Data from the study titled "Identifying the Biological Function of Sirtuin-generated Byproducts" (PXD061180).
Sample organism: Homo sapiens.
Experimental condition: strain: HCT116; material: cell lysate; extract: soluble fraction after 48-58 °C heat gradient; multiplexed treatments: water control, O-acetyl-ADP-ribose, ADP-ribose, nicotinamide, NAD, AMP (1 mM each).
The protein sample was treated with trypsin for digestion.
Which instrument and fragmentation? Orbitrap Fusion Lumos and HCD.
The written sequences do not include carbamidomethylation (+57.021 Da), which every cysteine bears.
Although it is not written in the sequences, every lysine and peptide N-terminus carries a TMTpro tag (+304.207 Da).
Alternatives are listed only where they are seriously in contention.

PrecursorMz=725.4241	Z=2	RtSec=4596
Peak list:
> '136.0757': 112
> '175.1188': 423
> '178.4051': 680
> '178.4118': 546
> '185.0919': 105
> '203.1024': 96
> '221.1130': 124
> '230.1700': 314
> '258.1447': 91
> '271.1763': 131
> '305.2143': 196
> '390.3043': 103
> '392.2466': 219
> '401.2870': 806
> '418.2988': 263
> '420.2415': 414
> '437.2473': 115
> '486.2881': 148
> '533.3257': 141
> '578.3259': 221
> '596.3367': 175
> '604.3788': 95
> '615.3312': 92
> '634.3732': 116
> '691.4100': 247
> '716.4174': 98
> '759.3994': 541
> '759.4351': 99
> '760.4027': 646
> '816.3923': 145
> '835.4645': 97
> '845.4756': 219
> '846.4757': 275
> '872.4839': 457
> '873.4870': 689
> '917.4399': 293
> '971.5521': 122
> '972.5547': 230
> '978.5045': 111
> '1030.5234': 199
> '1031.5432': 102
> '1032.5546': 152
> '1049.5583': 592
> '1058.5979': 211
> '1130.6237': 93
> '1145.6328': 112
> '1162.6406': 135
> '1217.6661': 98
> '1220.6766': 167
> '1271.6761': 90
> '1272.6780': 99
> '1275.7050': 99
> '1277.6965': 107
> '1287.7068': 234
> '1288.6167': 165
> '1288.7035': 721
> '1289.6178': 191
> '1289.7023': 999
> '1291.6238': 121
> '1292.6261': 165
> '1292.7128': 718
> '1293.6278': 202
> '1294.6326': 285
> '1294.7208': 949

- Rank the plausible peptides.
  * SWIGSVDILR (99%)

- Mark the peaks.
  y1 = 175.1188; int IGS = 258.1447; y2-NH3 = 271.1763; tag ion = 305.2143; b1 = 392.2466; y3 = 401.2870; b2 = 578.3259; b3 = 691.4100; prec-H2O^2 = 716.4174; y7 = 759.4351; b5 = 835.4645; b7-H2O = 1031.5432; b7 = 1049.5583; y9 = 1058.5979; b8 = 1162.6406

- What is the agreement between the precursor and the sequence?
  Error in ppm: +1.7 (calculated m/z 725.4229).

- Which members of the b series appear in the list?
  b1, b2, b3, b5, b7 and b8.

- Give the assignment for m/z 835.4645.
  The ion observed at m/z 835.4645 is b5. It represents the first 5 residues (SWIGS), charge 1+.

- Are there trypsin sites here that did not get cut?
  No missed sites.